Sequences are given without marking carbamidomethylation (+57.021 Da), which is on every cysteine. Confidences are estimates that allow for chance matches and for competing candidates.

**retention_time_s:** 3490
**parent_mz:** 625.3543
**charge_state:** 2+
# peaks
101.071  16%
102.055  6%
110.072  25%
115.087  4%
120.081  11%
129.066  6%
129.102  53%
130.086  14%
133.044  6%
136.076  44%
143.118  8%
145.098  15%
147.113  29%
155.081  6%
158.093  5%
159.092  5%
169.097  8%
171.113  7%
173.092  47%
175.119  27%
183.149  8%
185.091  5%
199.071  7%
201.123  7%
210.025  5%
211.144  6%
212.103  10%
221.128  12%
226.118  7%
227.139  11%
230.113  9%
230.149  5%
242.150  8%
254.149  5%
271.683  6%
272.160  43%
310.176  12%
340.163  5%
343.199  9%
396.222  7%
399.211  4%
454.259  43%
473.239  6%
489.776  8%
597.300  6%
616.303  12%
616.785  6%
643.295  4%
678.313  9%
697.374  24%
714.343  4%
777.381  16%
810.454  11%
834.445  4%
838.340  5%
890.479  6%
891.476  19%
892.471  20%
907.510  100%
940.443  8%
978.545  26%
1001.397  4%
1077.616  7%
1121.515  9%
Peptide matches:
- TAVAPLGQLHSR: near certain, 99%
Mods: none; Molecular formula: C54H92N18O16; Cleavages seen: 7 of 11; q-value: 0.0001; Observed mass: 1248.694 Da; Residues whose order the peaks leave open: T1-A2, G7-L9, H10-S11
Identified fragments:
y8: 907.51
b2: 173.09
y8++: 454.26
b3: 272.16
y1: 175.12
y9: 978.55
imm(H): 110.07
y6: 697.37
imm(Q): 101.07
a2: 145.10
y7: 810.45
b4: 343.20
internal QL: 242.15
internal AP: 169.10
y9++: 489.78
internal AV-CO: 143.12
internal PL-CO: 183.15
internal AV: 171.11
y10: 1077.62
internal PLGQ: 396.22
y8-NH3: 890.48
internal PL: 211.14
b2-H2O: 155.08
y1-NH3: 158.09
b3-H2O: 254.15
y3: 399.21

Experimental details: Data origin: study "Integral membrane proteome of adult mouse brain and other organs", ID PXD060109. Sample from Mus musculus. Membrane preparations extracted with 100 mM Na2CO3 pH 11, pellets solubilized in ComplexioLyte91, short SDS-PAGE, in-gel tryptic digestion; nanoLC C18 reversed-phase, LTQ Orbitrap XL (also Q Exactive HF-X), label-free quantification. Sample conditions: genotype: wild type; material: spleen; extract: integral membrane fraction (carbonate-extracted); time: adult. The enzyme used for digestion was trypsin.